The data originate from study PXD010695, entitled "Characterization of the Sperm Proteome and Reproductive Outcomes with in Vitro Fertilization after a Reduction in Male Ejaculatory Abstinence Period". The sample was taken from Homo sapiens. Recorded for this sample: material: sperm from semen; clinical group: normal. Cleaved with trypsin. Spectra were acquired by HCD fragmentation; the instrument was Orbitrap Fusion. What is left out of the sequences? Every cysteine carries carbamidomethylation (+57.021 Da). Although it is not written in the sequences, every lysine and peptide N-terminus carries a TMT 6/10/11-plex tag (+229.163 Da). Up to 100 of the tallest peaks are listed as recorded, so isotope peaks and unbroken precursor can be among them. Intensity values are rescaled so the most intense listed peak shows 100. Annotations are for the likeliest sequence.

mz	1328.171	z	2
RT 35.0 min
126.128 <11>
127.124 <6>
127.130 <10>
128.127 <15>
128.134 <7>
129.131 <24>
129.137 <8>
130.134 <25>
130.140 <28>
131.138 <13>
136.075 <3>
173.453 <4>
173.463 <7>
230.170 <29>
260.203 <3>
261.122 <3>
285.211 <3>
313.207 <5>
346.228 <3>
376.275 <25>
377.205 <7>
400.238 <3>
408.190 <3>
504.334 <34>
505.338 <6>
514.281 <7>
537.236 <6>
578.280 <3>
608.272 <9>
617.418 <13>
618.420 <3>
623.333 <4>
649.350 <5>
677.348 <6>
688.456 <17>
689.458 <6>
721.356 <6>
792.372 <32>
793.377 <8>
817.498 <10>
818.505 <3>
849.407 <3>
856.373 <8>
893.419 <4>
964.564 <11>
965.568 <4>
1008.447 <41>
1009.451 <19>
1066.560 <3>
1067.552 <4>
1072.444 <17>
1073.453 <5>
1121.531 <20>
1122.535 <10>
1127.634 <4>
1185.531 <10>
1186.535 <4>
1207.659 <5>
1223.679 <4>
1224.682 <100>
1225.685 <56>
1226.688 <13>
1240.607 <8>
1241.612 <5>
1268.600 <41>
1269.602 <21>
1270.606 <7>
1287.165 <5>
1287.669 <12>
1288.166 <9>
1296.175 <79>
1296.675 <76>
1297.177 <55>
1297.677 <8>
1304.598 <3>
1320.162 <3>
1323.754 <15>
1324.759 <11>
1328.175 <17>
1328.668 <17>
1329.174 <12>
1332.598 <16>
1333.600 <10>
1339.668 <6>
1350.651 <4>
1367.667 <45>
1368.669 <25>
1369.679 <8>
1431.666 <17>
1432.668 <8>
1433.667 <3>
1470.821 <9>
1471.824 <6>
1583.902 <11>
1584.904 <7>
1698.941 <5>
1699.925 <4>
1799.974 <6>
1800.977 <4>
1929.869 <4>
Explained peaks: y1+ at 376.275, y2+ at 504.334, y3+ at 617.418, y4+ at 688.456, y5+ at 817.498, y6+ at 964.564, y7+ at 1127.634, y8+ at 1224.682, y9+ at 1323.754, y10+ at 1470.821, y11+ at 1583.902, y12+ at 1698.941, y13+ at 1799.974, b1+ at 377.205, b3+ at 578.280, b5+ at 856.373, b7+ at 1072.444, b8+ at 1185.531, b9+ at 1332.598, b10+ at 1431.666, y8-NH3+ at 1207.659, b2-CH4SO+ at 400.238, b3-CH4SO+ at 514.281, b4-CH4SO+ at 677.348, b5-CH4SO+ at 792.372, b6-CH4SO+ at 893.419, b7-CH4SO+ at 1008.447, b8-CH4SO+ at 1121.531, b9-CH4SO+ at 1268.600, b10-CH4SO+ at 1367.667, a9+ at 1304.598, parent-CH4SO++ at 1296.175, parent++ at 1328.175, internal-PY at 261.122, internal-PYF at 408.190, internal-PYFE at 537.236, internal-PYFEA at 608.272, internal-PYFEAI at 721.356, imm. Y at 136.075, tag ion at 230.170, reporter ion at 126.128, reporter ion at 127.124, reporter ion at 127.130, reporter ion at 128.127, reporter ion at 128.134, reporter ion at 129.131, reporter ion at 129.137, reporter ion at 130.134, reporter ion at 130.140, reporter ion at 131.138, y2+ M+1 at 505.338, y3+ M+1 at 618.420, y4+ M+1 at 689.458, b5-CH4SO+ M+1 at 793.377, y5+ M+1 at 818.505, y6+ M+1 at 965.568, b7-CH4SO+ M+1 at 1009.451, b7+ M+1 at 1073.453, b8-CH4SO+ M+1 at 1122.535, b8+ M+1 at 1186.535, y8+ M+1 at 1225.685, y8+ M+2 at 1226.688, b9-CH4SO+ M+1 at 1269.602, b9-CH4SO+ M+2 at 1270.606, parent-CH4SO++ M+1 at 1296.675, parent-CH4SO++ M+2 at 1297.177, parent-CH4SO++ M+3 at 1297.677, y9+ M+1 at 1324.759, parent++ M+1 at 1328.668, parent++ M+2 at 1329.174, b9+ M+1 at 1333.600, b10-CH4SO+ M+1 at 1368.669, b10-CH4SO+ M+2 at 1369.679, b10+ M+1 at 1432.668, b10+ M+2 at 1433.667, y10+ M+1 at 1471.824, y11+ M+1 at 1584.904, y13+ M+1 at 1800.977
Likeliest peptide: M[Oxidation]SNYDTDLFVPYFEAIQK
Conf.: 99%
Close rivals: none
Modifications: oxidation on M1; Molecular formula: C117[13C]8H185N23[15N]2O36S; Calculated mass: 2654.3344 Da; Bond coverage: 15 of 17; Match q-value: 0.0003; Protein match: Alanine--tRNA ligase, cytoplasmic (AARS1, P49588); Position in protein: 255-272; Order not shown by the fragments: S2-N3, Y4-D5